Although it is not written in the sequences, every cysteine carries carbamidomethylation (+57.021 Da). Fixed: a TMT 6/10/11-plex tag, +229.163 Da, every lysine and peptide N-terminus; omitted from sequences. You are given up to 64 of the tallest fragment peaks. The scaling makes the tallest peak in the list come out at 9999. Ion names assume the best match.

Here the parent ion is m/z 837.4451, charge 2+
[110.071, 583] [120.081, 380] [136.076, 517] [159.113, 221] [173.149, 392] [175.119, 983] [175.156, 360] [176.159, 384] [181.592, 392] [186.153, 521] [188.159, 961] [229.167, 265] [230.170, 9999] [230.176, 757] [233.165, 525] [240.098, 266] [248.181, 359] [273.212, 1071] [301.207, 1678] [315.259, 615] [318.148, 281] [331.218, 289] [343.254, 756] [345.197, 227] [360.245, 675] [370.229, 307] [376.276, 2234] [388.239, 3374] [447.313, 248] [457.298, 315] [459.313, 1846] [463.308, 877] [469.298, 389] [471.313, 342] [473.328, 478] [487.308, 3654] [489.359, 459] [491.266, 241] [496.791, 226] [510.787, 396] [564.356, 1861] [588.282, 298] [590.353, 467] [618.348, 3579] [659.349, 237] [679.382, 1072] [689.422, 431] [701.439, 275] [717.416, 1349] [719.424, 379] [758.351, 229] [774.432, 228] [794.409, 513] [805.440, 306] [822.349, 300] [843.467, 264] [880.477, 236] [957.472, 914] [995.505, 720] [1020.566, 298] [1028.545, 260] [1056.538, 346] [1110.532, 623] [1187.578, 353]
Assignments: 376.28 [y1], 463.31 [y2], 564.36 [y3], 679.38 [y4], 794.41 [y5], 957.47 [y6], 1056.54 [y7], 1187.58 [y8], 301.21 [b1], 388.24 [b2], 487.31 [b3], 618.35 [b4], 717.42 [b5], 880.48 [b6], 995.51 [b7], 1110.53 [b8], 370.23 [b2-H2O], 469.30 [b3-H2O], 273.21 [a1], 360.25 [a2], 459.31 [a3], 590.35 [a4], 689.42 [a5], 318.15 [internal-SVM], 136.08 [imm. Y], 230.17 [intact tag]
Peptide candidates:
1. ASVMVYDDTSK (99%)
Mods: only the fixed ones
Chemical formula: C67[13C]8H122N14[15N]2O24S
Mass error: +0.5 ppm
Matched intensity: 72%
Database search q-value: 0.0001
Precursor neutral mass: 1672.876 Da
Order not fixed by the main ion series: none

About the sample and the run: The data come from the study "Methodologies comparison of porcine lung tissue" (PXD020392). The sample was sourced from Sus scrofa domesticus. The study compares lung proteomes of control pigs and pigs that breathed hydrogen sulfide, using this as a test case for MS2, SPS-MS3 and real-time-search MS3 acquisition of TMT-labelled peptides. All conditions are pooled in one TMT 11-plex, so each run holds a mix of control and H2S samples and differs only in acquisition method. Experimental condition: material: lung tissue; tmt mix: control and hydrogen sulfide inhalation lung samples; fraction: fraction 4. The peptides come from proteins digested with trypsin. The mass spectrometer used was Orbitrap Fusion Lumos, with HCD as the fragmentation method.